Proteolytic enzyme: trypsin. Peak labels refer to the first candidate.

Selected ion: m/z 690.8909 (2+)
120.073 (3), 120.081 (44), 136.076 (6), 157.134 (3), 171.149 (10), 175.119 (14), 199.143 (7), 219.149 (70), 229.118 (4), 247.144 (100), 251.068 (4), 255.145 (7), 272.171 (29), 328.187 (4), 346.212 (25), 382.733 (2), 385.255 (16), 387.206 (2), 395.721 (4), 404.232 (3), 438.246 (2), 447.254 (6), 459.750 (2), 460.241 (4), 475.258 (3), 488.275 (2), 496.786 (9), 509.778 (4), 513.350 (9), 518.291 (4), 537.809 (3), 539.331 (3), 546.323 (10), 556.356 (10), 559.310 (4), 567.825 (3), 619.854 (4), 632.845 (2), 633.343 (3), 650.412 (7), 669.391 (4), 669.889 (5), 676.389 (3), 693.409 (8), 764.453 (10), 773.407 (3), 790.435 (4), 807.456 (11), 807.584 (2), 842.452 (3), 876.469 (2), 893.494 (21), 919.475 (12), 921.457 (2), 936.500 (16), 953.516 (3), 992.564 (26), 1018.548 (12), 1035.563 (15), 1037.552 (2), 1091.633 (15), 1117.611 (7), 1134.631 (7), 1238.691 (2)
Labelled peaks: 175.12 -> y1, 272.17 -> y2, 385.26 -> y3, 556.36 -> y4, 693.41 -> y5, 807.46 -> y6, 404.23 -> y6^2+, 936.50 -> y7, 1035.56 -> y8, 518.29 -> y8^2+, 1134.63 -> y9, 567.83 -> y9^2+, 247.14 -> b2, 346.21 -> b3, 255.15 -> y2-NH3, 539.33 -> y4-NH3, 676.39 -> y5-NH3, 790.44 -> y6-NH3, 395.72 -> y6-NH3^2+, 919.48 -> y7-NH3, 459.75 -> y7-H2O^2+, 460.24 -> y7-NH3^2+, 1018.55 -> y8-NH3, 509.78 -> y8-NH3^2+, 1117.61 -> y9-NH3, 559.31 -> y9-NH3^2+, 632.85 -> y10-NH3^2+, 219.15 -> a2, 171.15 -> internal VV-CO, 199.14 -> internal VV, 229.12 -> internal VE, 328.19 -> internal VVE, 120.08 -> Imm-F, 633.34 -> y10-NH3^2+ 13C
Possible identities:
- VFVVENHK[Carbamyl]LPR (fairly confident, 90%)
Mods: carbamylation on K8; Formula: C63H101N19O16; Calculated mass: 1379.7674 Da; Explained intensity: 73%; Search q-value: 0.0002; Source protein: Zn-dependent peptidase (GCM10007049_28900, A0A918UUJ1); Measured neutral mass: 1379.767 Da